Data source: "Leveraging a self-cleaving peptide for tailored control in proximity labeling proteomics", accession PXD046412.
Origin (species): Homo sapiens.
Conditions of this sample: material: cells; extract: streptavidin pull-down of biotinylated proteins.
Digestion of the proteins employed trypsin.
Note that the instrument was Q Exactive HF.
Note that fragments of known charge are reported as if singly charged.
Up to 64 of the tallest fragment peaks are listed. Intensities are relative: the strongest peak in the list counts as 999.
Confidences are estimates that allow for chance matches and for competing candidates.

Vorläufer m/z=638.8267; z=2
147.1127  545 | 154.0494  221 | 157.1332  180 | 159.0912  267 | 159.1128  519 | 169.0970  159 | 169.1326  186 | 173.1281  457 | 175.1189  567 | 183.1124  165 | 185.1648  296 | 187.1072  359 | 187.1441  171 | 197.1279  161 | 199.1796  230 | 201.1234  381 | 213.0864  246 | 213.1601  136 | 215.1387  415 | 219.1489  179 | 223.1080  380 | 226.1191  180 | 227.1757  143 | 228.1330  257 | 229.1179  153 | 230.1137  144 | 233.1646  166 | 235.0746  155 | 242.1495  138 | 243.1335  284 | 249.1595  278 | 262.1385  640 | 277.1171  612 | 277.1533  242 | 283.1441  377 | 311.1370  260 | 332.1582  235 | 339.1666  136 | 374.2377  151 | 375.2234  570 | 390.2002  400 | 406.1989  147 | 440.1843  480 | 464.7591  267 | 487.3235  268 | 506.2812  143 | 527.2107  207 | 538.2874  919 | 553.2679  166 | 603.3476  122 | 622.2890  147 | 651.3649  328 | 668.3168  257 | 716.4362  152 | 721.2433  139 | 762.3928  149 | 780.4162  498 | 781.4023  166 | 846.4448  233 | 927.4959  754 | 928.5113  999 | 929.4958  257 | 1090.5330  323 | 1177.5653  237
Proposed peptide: VSYFEIYLDK (very high)
Modified residues: none | Calculated monoisotopic mass: 1275.6387 Da | Bonds covered: 9 of 9 | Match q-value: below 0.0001 | Order not shown by the fragments: none
Peak identities: y1 = 147.1127 | a2 = 159.1128 | b2-H2O = 169.0970 | b2 = 187.1072 | y2 = 262.1385 | b3-H2O = 332.1582 | y3 = 375.2234 | FEI internal = 390.2002 | EIY internal = 406.1989 | YFE internal = 440.1843 | SYFE internal = 527.2107 | y4 = 538.2874 | YFEI internal = 553.2679 | y5 = 651.3649 | y6-H2O = 762.3928 | y6 = 780.4162 | y7 = 927.4959 | y8 = 1090.5330 | y9 = 1177.5653